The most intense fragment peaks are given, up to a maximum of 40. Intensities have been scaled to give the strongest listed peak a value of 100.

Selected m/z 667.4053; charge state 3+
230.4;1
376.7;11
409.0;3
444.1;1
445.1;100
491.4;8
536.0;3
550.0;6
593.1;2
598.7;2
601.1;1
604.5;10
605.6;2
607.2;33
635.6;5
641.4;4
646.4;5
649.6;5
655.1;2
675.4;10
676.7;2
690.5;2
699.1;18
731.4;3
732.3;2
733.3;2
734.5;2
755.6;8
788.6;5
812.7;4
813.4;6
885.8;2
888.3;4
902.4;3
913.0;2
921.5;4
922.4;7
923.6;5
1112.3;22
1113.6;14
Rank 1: [TMT6plex]-EK[TMT6plex]GDPLNIAIDK[TMT6plex], 99%
Mods: a TMT 6/10/11-plex tag on the N-terminus, a TMT 6/10/11-plex tag on K2 and a TMT 6/10/11-plex tag on K12
Elemental formula: C81[13C]12H157N18[15N]3O26
Error: +0.9 ppm
Explained intensity: 59%
Backbone bonds with an ion: 6 of 11
Protein: Catenin alpha-2 (CTNNA2, P26232)
Protein positions: 357-368
Measured neutral mass: 1999.194 Da
Peak annotations: 445.1 = b4^2+, 607.2 = b7^2+, 699.1 = b9^2+, 675.4 = y4, 604.5 = y3, 491.4 = y2, 550.0 = b6^2+, 788.6 = y5, 902.4 = y6, 605.6 = y3 M+1

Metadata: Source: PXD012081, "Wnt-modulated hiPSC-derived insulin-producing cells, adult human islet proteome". Sample: Homo sapiens. Conditions of this sample: run type: fraction series; material: hiPSC-derived pancreatic endocrine cells and adult pancreatic islets (mixed in TMT pool); extract: basic pH reversed-phase peptide fraction. The digestion used trypsin. Acquired on Orbitrap Fusion with CID. Fragments were measured at unit resolution, so match them within 0.5 m/z.